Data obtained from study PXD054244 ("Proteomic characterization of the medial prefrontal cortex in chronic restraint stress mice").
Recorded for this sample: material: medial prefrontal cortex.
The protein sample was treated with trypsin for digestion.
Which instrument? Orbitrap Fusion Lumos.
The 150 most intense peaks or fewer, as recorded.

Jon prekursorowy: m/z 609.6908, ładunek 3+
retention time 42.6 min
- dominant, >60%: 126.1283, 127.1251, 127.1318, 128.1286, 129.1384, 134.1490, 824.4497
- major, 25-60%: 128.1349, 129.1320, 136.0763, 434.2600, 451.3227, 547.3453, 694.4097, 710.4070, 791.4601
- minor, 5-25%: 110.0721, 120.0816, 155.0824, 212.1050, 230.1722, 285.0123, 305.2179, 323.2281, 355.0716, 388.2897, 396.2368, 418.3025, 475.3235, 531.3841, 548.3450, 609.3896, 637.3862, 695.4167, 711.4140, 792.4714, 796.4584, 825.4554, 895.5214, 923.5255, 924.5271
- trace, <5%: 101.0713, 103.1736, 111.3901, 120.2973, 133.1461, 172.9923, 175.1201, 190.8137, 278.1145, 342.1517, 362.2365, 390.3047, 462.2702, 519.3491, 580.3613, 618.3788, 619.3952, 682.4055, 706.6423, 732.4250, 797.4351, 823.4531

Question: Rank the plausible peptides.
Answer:
- [+304.2071]-ELYNVLPGGEK[+304.2071] 99%

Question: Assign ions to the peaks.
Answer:
126.1283	tag reporter
127.1251	tag reporter
127.1318	tag reporter
128.1286	tag reporter
128.1349	tag reporter
129.1320	tag reporter
129.1384	tag reporter
133.1461	tag reporter
134.1490	tag reporter
136.0763	immonium Y
155.0824	internal PG
212.1050	internal PGG
278.1145	internal YN
305.2179	intact tag
396.2368	y5^2+
434.2600	b1
451.3227	y1
519.3491	a2
547.3453	b2
548.3450	b2 isotope
580.3613	y2
637.3862	y3
682.4055	a3
694.4097	y4
695.4167	y4 isotope
710.4070	b3
711.4140	b3 isotope
791.4601	y5
796.4584	a4
824.4497	b4
825.4554	b4 isotope
895.5214	a5
923.5255	b5
924.5271	b5 isotope

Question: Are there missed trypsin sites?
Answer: None were missed.

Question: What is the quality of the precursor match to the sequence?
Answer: Using the theoretical m/z of 609.6884, one obtains an error of +3.9 ppm.

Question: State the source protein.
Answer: F-box/LRR-repeat protein 16 (Fbxl16, A2RT62), residues 145 to 155.

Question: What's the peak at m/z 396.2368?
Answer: Identity of m/z 396.2368: y5^2+ - the last 5 residues (PGGEK), charge 2+.